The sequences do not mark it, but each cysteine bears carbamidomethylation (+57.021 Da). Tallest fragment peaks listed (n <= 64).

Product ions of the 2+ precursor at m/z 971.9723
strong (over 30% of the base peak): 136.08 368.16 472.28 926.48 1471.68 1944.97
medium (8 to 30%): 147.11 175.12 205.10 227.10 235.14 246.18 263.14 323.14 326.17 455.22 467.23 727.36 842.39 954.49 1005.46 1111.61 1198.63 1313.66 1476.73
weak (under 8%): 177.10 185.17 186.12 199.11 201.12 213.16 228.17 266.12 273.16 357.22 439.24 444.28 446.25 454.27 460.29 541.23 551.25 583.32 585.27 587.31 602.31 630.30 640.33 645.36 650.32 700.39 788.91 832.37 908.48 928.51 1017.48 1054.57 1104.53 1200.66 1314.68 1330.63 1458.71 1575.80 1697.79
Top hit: GFYVYDSGKPELDPEVK
Probability: 99%
Molecular formula: C90H131N19O29
Precursor mass error: -3.1 ppm
Intensity explained: 74%
Backbone bonds with an ion: 13 of 16
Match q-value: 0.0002
Protein match: Fatty acid oxidation complex subunit alpha (fadJ2, A0ABY3YXY3)
Protein positions: 605-621
Taxon: Streptomyces rimosus
Observed mass: 1941.930 Da
Assignments: 472.28: y_4, 368.16: b_3, 136.08: imm(Y), 926.48: y_8, 1471.68: b_13, 1476.73: y_13, 246.18: y_2, 467.23: b_4, 1198.63: y_11, 227.10: int(PE), 1313.66: y_12, 205.10: b_2, 147.11: y_1, 326.17: int(LDP), 455.22: int(PELD), 1111.61: y_10, 235.14: int(YV-CO), 263.14: int(YV), 439.24: a_4, 177.10: a_2, 587.31: y_5, 1458.71: y_13-H2O, 1575.80: y_14, 273.16: int(SGK), 630.30: b_5, 908.48: y_8-H2O, 700.39: y_6, 199.11: int(PE-CO), 186.12: int(GK), 1017.48: b_9, 1054.57: y_9, 454.27: y_4-H2O, 541.23: int(YVYD), 228.17: y_2-H2O, 357.22: y_3-H2O, 1697.79: b_15

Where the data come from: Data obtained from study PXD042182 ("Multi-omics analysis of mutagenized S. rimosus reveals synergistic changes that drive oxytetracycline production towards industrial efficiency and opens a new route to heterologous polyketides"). Organism of origin: Streptomyces rimosus subsp. rimosus. Multi-omics comparison of wild-type Streptomyces rimosus with a classical-mutagenesis oxytetracycline hyperproducer, and a derivative in which the oxytetracycline cluster was deleted, grown in mannitol minimal medium. Label-free proteomes were taken during the oxytetracycline production phase (24 h) in biological triplicates. The runs here are MaxQuant peak-list partitions that each contain spectra from all samples. Protease used: trypsin. Mass spectrometer: Q Exactive HF. The software merged each recognised isotope cluster into one peak at charge 1.